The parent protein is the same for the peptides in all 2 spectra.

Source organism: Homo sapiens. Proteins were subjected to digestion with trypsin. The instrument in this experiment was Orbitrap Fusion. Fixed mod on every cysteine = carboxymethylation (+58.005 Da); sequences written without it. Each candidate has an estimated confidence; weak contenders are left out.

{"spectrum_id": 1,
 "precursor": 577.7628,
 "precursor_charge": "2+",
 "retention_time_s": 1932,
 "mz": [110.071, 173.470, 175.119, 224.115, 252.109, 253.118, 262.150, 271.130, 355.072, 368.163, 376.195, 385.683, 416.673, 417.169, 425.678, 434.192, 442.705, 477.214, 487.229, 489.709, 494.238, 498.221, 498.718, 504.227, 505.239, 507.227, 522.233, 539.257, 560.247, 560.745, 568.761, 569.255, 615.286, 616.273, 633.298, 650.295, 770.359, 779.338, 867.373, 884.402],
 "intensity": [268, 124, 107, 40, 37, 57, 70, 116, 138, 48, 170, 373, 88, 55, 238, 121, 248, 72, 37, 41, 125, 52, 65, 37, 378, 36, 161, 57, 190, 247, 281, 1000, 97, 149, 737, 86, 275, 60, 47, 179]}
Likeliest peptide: (fo)-LENHQENSR
Confidence: strong
Runners-up: none found
Fragment annotation: 110.07 -> imm. H; 175.12 -> y1; 224.12 -> int(NH-28); 252.11 -> int(NH); 262.15 -> y2; 271.13 -> b2; 376.20 -> y3; 385.68 -> y6(2+); 434.19 -> y7-17(2+); 442.71 -> y7(2+); 487.23 -> y4-18; 494.24 -> a4; 498.22 -> y8-18(2+); 498.72 -> y8-17(2+); 504.23 -> b4-18; 505.24 -> y4; 507.23 -> y8(2+); 522.23 -> b4; 568.76 -> precursor-18(2+); 569.26 -> precursor-17(2+); 615.29 -> y5-18; 616.27 -> y5-17; 633.30 -> y5; 650.30 -> b5; 770.36 -> y6; 779.34 -> b6; 867.37 -> y7-17; 884.40 -> y7

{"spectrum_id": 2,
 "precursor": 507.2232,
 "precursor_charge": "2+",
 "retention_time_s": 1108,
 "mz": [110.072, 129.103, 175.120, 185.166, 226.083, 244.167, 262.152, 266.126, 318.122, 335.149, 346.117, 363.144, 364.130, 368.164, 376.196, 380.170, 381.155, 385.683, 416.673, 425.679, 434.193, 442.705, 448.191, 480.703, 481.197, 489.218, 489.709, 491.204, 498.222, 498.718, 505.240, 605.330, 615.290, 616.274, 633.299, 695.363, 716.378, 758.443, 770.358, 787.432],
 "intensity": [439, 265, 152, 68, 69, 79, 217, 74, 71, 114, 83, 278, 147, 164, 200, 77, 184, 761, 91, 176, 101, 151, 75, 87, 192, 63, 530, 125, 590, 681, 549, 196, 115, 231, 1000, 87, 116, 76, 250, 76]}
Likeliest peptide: ENHQENSR
Confidence: very strong
Runners-up: none found
Fragment annotation: 110.07 -> imm. H; 175.12 -> y1; 226.08 -> b2-18; 262.15 -> y2; 266.13 -> int(HQ); 363.14 -> b3-18; 364.13 -> b3-17; 376.20 -> y3; 380.17 -> int(NHQ); 381.16 -> b3; 385.68 -> y6(2+); 434.19 -> y7-17(2+); 442.71 -> y7(2+); 491.20 -> b4-18; 498.22 -> precursor-18(2+); 498.72 -> precursor-17(2+); 505.24 -> y4; 615.29 -> y5-18; 616.27 -> y5-17; 633.30 -> y5; 770.36 -> y6

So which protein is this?
Cell growth-regulating nucleolar protein (LYAR, Q9NX58).

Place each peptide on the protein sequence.
LENHQENSR (208-216), ENHQENSR (209-216).

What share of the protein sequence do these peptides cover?
2% of the protein: 9 of 379 residues.